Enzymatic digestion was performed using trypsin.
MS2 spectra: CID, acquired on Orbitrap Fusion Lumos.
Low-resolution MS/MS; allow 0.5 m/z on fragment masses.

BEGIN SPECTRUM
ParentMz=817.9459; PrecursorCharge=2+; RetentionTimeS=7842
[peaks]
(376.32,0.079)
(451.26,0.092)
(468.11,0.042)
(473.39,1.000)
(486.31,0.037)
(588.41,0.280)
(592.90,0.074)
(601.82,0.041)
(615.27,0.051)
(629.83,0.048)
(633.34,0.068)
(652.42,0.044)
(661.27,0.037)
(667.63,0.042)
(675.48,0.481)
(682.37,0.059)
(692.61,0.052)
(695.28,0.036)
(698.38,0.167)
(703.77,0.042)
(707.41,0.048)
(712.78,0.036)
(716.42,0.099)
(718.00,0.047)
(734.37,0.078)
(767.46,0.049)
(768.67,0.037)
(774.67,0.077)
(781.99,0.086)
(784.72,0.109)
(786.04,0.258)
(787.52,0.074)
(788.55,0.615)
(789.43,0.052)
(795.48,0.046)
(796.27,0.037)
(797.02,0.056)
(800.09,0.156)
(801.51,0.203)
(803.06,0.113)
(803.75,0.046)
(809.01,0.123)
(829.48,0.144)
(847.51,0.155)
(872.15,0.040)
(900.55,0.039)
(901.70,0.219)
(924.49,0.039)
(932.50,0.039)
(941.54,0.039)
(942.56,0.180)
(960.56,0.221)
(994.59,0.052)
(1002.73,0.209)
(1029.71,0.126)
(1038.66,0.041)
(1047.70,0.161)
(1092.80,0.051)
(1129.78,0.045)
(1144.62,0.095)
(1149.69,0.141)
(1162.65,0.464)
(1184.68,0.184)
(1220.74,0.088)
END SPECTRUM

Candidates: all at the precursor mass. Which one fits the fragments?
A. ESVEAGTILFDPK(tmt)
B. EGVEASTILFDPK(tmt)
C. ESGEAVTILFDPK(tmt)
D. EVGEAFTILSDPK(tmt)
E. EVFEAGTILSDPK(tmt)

D = EVGEAFTILSDPK(tmt). Matching the b and y ions to the spectrum gives 7 for A, 11 for B, 7 for C, 18 for D and 15 for E.

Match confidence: confident
Matched peaks:
y2	473.39
y5	788.55
y4	675.48
b11	1162.65
y3	588.41
b9	960.56
y6	901.70
y7	1002.73
b9-H2O	942.56
b10	1047.70
b8	847.51
b8-H2O	829.48
y8	1149.69
prec-H2O++	809.01
b7-H2O	716.42
b11-H2O	1144.62
y6++	451.26
y9	1220.74
y1	376.32
b7	734.37
b6	633.34
y5 M+1	789.43
b6-H2O	615.27
b5	486.31